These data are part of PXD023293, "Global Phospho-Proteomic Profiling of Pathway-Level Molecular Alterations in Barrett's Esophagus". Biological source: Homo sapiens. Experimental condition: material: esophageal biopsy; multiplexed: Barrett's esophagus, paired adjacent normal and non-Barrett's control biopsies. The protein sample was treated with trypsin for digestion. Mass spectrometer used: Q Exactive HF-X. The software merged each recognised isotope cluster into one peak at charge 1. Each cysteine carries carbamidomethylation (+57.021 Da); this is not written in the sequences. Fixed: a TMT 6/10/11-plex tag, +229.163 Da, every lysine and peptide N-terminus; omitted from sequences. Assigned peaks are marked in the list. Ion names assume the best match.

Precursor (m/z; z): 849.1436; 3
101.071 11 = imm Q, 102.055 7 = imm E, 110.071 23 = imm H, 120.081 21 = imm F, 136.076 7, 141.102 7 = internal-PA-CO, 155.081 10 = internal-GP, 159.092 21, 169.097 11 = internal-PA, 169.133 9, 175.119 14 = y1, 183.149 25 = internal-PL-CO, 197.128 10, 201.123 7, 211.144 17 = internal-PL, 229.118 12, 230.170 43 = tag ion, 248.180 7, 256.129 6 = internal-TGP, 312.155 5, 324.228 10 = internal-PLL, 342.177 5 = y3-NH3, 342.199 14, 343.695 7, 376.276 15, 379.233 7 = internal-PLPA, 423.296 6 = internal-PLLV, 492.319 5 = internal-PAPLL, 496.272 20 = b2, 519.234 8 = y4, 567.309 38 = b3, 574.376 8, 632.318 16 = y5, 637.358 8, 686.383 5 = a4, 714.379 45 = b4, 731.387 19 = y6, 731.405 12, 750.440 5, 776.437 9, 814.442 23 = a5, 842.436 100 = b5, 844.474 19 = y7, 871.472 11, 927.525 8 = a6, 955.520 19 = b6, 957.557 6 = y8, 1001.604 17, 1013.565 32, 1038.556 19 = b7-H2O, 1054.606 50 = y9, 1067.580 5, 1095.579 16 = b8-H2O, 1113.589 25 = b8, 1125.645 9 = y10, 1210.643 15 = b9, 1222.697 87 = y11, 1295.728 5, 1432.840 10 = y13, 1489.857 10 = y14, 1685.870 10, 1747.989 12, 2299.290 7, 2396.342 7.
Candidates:
* EHAFQITGPLPAPLLVLCPSR: 99%
Modifications: only the fixed ones; Share of listed intensity explained: 75%; Cleavages seen: 17 of 20; Residues whose order the peaks leave open: E1-H2, C18-S20